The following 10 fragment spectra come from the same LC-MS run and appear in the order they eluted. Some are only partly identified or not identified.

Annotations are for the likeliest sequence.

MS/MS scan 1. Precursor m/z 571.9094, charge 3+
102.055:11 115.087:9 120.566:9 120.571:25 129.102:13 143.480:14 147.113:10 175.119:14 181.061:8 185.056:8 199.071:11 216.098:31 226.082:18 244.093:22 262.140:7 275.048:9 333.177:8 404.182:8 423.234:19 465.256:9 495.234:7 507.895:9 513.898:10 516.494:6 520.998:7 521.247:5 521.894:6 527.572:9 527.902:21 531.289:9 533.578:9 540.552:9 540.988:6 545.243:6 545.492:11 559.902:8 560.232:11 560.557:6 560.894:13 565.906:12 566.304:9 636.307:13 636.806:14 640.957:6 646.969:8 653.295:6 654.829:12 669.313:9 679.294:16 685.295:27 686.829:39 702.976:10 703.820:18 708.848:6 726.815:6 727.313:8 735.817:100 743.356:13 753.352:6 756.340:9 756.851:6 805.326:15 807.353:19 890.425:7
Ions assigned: 147.113 [y1 +K] | 262.140 [y2 +D] | 333.177 [y3 +A] | 807.353 [y7] | 404.182 [y7^2] | 685.295 [y12^2] | 735.817 [y13^2 +T] | 244.093 [b2 +NE] | 129.102 [y1-H2O] | 743.356 [y7-CH4SO] | 636.307 [y12-H3PO4^2] | 653.295 [y12-CH4SO^2] | 686.829 [y13-H3PO4^2] | 703.820 [y13-CH4SO^2] | 726.815 [y13-H2O^2] | 226.082 [b2-H2O] | 216.098 [a2] | 565.906 [p-H2O^3] | 102.055 [E immonium] | 636.806 [y12-H3PO4^2 isotope] | 727.313 [y13-H2O^2 isotope]
Candidate: NETGRPAT(+79.97)PTM(+15.99)EADK
How sure: 0.85
Next best: something else [0.15]
Formula: C65H109N20O30PS; Precursor mass error: -0.8 ppm; Stretches of unproven order: N1-E2, G4-T8, P9-E12

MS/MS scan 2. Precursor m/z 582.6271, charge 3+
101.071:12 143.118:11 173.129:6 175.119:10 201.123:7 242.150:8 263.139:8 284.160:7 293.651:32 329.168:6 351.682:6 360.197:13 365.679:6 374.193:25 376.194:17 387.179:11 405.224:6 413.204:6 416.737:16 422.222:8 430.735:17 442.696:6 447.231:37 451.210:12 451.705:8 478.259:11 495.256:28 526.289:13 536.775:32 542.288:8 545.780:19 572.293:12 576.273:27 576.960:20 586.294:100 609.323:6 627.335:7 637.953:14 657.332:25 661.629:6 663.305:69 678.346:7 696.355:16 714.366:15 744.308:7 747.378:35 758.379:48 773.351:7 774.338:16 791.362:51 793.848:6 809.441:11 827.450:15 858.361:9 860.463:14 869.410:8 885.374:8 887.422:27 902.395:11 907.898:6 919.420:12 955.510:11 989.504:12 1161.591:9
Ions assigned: 175.119 [y1 +R] | 376.194 [y3 +SN] | 447.231 [y4 +A] | 576.273 [y5 +E] | 663.305 [y6 +S] | 791.362 [y7 +Q] | 919.420 [y8 +Q] | 284.160 [b2 +(+26.02)-EK] | 413.204 [b3 +E] | 526.289 [b4 +L] | 627.335 [b5 +T] | 714.366 [b6 +S] | 827.450 [b7 +L] | 955.510 [b8 +Q] | 478.259 [b8^2] | 542.288 [b9^2 +Q] | 773.351 [y7-H2O] | 774.338 [y7-NH3] | 387.179 [y7-H2O^2] | 902.395 [y8-NH3] | 451.210 [y8-H2O^2] | 451.705 [y8-NH3^2] | 609.323 [b5-H2O] | 696.355 [b6-H2O] | 809.441 [b7-H2O] | 405.224 [b7-H2O^2] | 173.129 [int. SL-CO] | 201.123 [int. SL] | 242.150 [int. LQ] | 101.071 [Q immonium]
Candidate: (+26.02)-EKELTSLQQSEASNR
How sure: 0.80
Next best: something else [0.20]

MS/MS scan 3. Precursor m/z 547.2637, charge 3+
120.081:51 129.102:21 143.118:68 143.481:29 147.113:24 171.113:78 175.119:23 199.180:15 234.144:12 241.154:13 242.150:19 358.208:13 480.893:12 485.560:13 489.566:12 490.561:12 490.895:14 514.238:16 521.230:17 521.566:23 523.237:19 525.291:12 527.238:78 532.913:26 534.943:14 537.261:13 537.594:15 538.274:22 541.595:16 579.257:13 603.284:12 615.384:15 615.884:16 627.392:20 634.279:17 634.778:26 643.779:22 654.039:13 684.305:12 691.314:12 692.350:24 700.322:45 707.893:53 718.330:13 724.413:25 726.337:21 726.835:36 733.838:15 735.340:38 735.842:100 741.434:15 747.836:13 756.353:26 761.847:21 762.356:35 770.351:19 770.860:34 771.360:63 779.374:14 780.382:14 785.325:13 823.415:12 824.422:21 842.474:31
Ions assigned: 147.113 [y1 +K] | 358.208 [y3 +PN] | 627.392 [y5 +LR] | 741.434 [y6 +N] | 735.340 [y12^2] | 490.561 [y12^3] | 770.860 [y13^2 +A] | 514.238 [y13^3] | 171.113 [b2 +VA] | 242.150 [b3 +A] | 129.102 [y1-H2O] | 724.413 [y6-NH3] | 634.279 [y10-H2O^2] | 691.314 [y11-NH3^2] | 726.337 [y12-H2O^2] | 726.835 [y12-NH3^2] | 761.847 [y13-H2O^2] | 143.118 [a2] | 541.595 [p-NH3^3] | 120.081 [F immonium] | 490.895 [y12^3 isotope] | 762.356 [y13-H2O^2 isotope] | 771.360 [y13^2 isotope]
Candidate: VAALEQFSNLRPNK with an iron(III) ion in place of three protons (+52.911 Da) (unlocalised)
How sure: 0.90
Next best: none close

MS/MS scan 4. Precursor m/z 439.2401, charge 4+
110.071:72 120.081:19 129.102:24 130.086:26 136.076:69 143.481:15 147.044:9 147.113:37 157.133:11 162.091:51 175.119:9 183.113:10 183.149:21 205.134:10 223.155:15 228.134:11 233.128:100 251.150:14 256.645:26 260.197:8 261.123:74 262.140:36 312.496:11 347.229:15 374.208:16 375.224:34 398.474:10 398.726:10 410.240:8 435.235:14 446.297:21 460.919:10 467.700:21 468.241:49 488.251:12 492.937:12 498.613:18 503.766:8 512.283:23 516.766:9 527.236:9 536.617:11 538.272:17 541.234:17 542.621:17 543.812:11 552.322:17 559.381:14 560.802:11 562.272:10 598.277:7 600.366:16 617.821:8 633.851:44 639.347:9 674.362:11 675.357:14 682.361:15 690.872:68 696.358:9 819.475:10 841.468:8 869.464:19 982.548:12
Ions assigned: 147.113 [y1 +K] | 262.140 [y2 +D] | 375.224 [y3 +I] | 512.283 [y4 +H] | 256.645 [y4^2] | 819.475 [y7 +PPL] | 410.240 [y7^2] | 552.322 [y9^2 +QR] | 633.851 [y10^2 +Y] | 690.872 [y11^2 +N] | 460.919 [y11^3] | 498.613 [y12^3 +L] | 261.123 [b2 +(+26.02)-YA] | 374.208 [b3 +L] | 488.251 [b4 +N] | 468.241 [b7^2 +YQR] | 516.766 [b8^2 +P] | 536.617 [b13^3] | 129.102 [y1-H2O] | 130.086 [y1-NH3] | 543.812 [y9-NH3^2] | 682.361 [y11-NH3^2] | 162.091 [a1] | 233.128 [a2] | 223.155 [int. LH-CO] | 228.134 [int. LN] | 251.150 [int. LH] | 562.272 [int. NYQR] | 110.071 [H immonium] | 136.076 [Y immonium]
Candidate: (+26.02)-YALNYQRPPLHIDK
How sure: 0.75
Next best: something else [0.25]

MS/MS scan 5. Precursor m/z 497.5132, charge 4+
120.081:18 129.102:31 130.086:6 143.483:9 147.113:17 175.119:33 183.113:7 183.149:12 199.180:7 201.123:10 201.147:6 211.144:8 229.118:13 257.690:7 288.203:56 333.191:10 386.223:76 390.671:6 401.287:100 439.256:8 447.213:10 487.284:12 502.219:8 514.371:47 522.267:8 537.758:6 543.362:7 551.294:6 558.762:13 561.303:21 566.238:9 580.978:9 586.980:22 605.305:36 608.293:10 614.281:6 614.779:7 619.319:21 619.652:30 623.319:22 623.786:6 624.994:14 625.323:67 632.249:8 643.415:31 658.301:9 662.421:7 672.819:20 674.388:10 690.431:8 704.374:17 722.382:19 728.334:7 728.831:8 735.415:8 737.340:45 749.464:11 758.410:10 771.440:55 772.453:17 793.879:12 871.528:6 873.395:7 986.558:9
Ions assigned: 175.119 [y1 +R] | 288.203 [y2 +L] | 401.287 [y3 +L] | 201.147 [y3^2] | 514.371 [y4 +L] | 257.690 [y4^2] | 643.415 [y5 +E] | 772.453 [y6 +Q(+0.98)] | 871.528 [y7 +V] | 986.558 [y8 +D] | 758.410 [y13^2] | 586.980 [y15^3 +DK] | 625.323 [y16^3 +D] | 229.118 [b2 +ID] | 658.301 [b6] | 873.395 [b8 +SQ] | 558.762 [b10^2 +KD] | 608.293 [b11^2 +V] | 672.819 [b12^2 +Q(+0.98)] | 737.340 [b13^2 +E] | 793.879 [b14^2 +L] | 728.334 [b13-H2O^2] | 728.831 [b13-NH3^2] | 201.123 [a2]
Candidate: IDDKDASQKDVQ(+0.98)ELLLR
How sure: 0.99
Next best: none close
Formula: C84H143N23O32; Precursor mass error: -1.6 ppm; Stretches of unproven order: D3-K4, D5-A6, S7-Q8

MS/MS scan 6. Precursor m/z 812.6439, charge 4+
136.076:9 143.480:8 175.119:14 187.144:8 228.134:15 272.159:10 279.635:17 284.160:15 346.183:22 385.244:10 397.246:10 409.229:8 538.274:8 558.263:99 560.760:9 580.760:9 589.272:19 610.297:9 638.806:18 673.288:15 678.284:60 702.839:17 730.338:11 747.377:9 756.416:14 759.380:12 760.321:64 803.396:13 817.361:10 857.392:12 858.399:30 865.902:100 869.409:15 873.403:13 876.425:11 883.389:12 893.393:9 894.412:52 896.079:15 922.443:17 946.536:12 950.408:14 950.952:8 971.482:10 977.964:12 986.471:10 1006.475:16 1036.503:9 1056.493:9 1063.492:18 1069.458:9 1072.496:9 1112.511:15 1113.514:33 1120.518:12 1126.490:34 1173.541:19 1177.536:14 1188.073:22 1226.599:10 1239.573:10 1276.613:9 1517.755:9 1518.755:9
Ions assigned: 175.119 [y1 +R] | 346.183 [y3 +GN] | 558.263 [y5 +PD] | 279.635 [y5^2] | 673.288 [y6 +D] | 760.321 [y7 +S] | 873.403 [y8 +I] | 865.902 [y15^2] | 922.443 [y16^2 +I] | 986.471 [y17^2 +Q] | 950.408 [b7] | 1063.492 [b8 +L] | 1177.536 [b9 +N] | 589.272 [b9^2] | 1276.613 [b10 +V] | 638.806 [b10^2] | 702.839 [b11^2 +Q] | 1517.755 [b12 +I] | 759.380 [b12^2] | 1188.073 [b19^2] | 857.392 [y15-NH3^2] | 977.964 [y17-NH3^2] | 580.760 [b9-NH3^2] | 228.134 [int. LN] | 730.338 [int. PPKYED] | 136.076 [Y immonium] | 1518.755 [b12 isotope]
Candidate: YDEK(+57.02)EDLLNVQIPPKYEDQISDPDGNR
How sure: 0.25
Next best: YD(+57.02)EKEDLLNVQIPPKYEDQISDPDGNR [0.10]; YDEKED(+57.02)LLNVQIPPKYEDQISDPDGNR [0.10]; YDEKE(+57.02)DLLNVQIPPKYEDQISDPDGNR [0.10]; something else [0.45]
The doubt is over which residue is modified.

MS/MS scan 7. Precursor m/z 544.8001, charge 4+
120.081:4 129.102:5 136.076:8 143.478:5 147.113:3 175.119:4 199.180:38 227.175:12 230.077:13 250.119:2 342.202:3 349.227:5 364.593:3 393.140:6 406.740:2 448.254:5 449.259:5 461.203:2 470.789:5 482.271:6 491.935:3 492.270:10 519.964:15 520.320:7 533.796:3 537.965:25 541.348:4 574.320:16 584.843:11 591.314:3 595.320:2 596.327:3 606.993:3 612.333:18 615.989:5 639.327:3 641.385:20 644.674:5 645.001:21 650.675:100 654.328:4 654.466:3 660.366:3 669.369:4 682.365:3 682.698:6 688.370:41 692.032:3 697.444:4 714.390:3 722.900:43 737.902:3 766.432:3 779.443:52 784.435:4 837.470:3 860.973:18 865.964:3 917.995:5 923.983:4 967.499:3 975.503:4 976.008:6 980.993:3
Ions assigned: 175.119 [y1 +R] | 541.348 [y5] | 697.444 [y6 +R] | 349.227 [y6^2] | 406.740 [y7^2 +D] | 470.789 [y8^2 +K] | 520.320 [y9^2 +V] | 584.843 [y10^2 +E] | 641.385 [y11^2 +L] | 722.900 [y12^2 +M(+31.99)] | 482.271 [y12^3] | 779.443 [y13^2 +L] | 519.964 [y13^3] | 860.973 [y14^2 +Y] | 574.320 [y14^3] | 917.995 [y15^2 +N] | 612.333 [y15^3] | 975.503 [y16^2 +D] | 650.675 [y16^3] | 688.370 [y17^3 +L] | 227.175 [b2 +IL] | 342.202 [b3 +D] | 199.180 [a2] | 230.077 [int. DN] | 393.140 [int. DNY] | 136.076 [Y immonium] | 976.008 [y16^2 isotope]
Candidate: ILDNYLM(+31.99)LEVKDRPVIGR
How sure: 0.90
Next best: none close
Formula: C96H162N26O29S; Precursor mass error: -0.4 ppm; Stretches of unproven order: P14-G17

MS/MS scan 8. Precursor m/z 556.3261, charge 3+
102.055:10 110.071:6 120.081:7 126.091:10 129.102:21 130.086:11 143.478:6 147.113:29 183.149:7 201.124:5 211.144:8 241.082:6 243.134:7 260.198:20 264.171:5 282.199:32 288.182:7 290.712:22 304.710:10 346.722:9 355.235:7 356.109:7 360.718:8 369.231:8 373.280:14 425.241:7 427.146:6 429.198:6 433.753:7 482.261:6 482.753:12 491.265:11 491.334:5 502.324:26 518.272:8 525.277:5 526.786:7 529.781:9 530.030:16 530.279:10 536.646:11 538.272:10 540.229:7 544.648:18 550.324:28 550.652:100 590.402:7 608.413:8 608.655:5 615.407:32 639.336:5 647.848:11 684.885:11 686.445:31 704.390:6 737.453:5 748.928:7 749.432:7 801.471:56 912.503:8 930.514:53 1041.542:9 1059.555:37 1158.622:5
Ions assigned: 147.113 [y1 +K] | 260.198 [y2 +L] | 373.280 [y3 +I] | 502.324 [y4 +E] | 615.407 [y5 +L] | 686.445 [y6 +A] | 801.471 [y7 +D] | 930.514 [y8 +E] | 1059.555 [y9 +E] | 530.279 [y9^2] | 1158.622 [y10 +V] | 684.885 [y12^2 +PL] | 748.928 [y13^2 +K] | 608.413 [b5] | 304.710 [b5^2] | 737.453 [b6 +E] | 369.231 [b6^2] | 433.753 [b7^2 +E] | 491.265 [b8^2 +D] | 526.786 [b9^2 +A] | 647.848 [b11^2 +LE] | 704.390 [b12^2 +I] | 129.102 [y1-H2O] | 130.086 [y1-NH3] | 912.503 [y8-H2O] | 1041.542 [y9-H2O] | 491.334 [b4-H2O] | 590.402 [b5-H2O] | 360.718 [b6-NH3^2] | 425.241 [b7-NH3^2] | 482.261 [b8-H2O^2] | 482.753 [b8-NH3^2] | 518.272 [b9-NH3^2] | 639.336 [b11-NH3^2] | 550.324 [p-H2O^3] | 550.652 [p-NH3^3] | 183.149 [int. PL-CO] | 211.144 [int. PL] | 243.134 [int. LE] | 429.198 [int. EDAL] | 102.055 [E immonium] | 749.432 [y13^2 isotope]
Candidate: (+42.01)-KKPLVEEDALEILK
How sure: 0.80
Next best: K(+42.01)KPLVEEDALEILK [0.05]
The doubt is over which residue is modified.

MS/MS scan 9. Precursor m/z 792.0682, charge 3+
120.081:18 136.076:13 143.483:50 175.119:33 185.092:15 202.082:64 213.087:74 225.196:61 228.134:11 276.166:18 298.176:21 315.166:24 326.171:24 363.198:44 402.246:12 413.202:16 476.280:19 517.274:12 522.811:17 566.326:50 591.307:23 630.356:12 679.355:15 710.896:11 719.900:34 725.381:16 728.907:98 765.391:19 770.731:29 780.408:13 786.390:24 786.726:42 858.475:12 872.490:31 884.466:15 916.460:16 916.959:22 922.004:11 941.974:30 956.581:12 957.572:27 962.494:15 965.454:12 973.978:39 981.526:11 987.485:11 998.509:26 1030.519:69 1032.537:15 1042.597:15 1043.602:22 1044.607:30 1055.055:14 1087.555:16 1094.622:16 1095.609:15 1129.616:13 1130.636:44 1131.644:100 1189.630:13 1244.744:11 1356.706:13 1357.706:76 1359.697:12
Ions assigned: 175.119 [y1 +R] | 402.246 [y3 +NI] | 517.274 [y4 +D] | 630.356 [y5 +L] | 872.490 [y7 +NK] | 1042.597 [y9 +GI] | 1189.630 [y10 +M(+15.99)] | 973.978 [y16^2] | 1030.519 [y17^2 +L] | 202.082 [b2 +SN] | 315.166 [b3 +I] | 941.974 [y16-CH4SO^2] | 965.454 [y16-NH3^2] | 770.731 [p-CH4SO^3] | 786.390 [p-NH3^3] | 120.081 [F immonium] | 786.726 [p-NH3^3 isotope]
Candidate: SNILDSIC(+57.02)FIM(+15.99)GINKLDNIR + a sodium ion in place of a proton (+21.982 Da) (site open)
How sure: 0.90
Next best: none close

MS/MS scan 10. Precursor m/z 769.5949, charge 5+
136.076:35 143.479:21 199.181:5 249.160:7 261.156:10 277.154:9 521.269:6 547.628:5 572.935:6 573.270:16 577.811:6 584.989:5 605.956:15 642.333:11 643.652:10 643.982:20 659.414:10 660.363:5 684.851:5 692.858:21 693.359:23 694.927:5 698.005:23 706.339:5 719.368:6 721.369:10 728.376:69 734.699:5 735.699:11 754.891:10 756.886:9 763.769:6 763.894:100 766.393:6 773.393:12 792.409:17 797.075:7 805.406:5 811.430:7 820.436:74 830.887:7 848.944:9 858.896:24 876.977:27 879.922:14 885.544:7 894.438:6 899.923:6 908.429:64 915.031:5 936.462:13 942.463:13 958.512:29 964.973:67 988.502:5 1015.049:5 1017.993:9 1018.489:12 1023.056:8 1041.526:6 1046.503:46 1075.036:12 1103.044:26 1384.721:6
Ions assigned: no assignments
Candidate: unassigned

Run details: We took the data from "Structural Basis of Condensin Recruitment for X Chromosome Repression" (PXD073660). Species sampled: Caenorhabditis elegans. Sample details: treatment: BS3 cross-linking; dose: 0.5 mM BS3; extract: in-gel trypsin digest of cross-linked bands. The proteins had been digested by trypsin. Instrument: Orbitrap Ascend.